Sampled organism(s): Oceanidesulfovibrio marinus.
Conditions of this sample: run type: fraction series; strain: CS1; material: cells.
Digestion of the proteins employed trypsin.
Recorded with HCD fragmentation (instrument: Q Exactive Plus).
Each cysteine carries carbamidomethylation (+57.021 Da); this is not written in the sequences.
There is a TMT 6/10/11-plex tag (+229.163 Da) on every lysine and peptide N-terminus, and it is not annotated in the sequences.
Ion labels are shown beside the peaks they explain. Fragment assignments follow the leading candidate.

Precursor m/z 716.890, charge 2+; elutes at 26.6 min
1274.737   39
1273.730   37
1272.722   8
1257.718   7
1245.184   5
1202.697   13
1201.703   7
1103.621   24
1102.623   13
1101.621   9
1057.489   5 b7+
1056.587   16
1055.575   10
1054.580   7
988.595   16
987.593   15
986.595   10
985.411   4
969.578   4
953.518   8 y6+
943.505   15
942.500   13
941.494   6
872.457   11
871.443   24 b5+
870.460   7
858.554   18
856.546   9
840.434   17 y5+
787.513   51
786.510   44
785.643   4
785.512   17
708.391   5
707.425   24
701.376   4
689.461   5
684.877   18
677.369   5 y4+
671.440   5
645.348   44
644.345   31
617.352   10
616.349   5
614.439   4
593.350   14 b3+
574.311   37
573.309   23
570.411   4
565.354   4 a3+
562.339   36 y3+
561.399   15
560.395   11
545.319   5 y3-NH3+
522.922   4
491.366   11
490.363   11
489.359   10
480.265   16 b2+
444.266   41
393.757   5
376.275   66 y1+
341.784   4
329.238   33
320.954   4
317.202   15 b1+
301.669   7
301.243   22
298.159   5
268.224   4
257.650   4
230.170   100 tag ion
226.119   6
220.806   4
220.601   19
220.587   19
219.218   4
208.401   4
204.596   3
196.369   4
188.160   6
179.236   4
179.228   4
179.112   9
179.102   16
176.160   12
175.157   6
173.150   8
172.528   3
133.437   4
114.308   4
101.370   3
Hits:
1) SYIYN[+0.9840]GEK	0.99
Modifications: deamidation on N5 | Formula: C60[13C]8H103N11[15N]2O20 | Intensity explained: 24% | Bonds covered: 6 of 7 | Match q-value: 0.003 | Order not fixed by the main ion series: G6-E7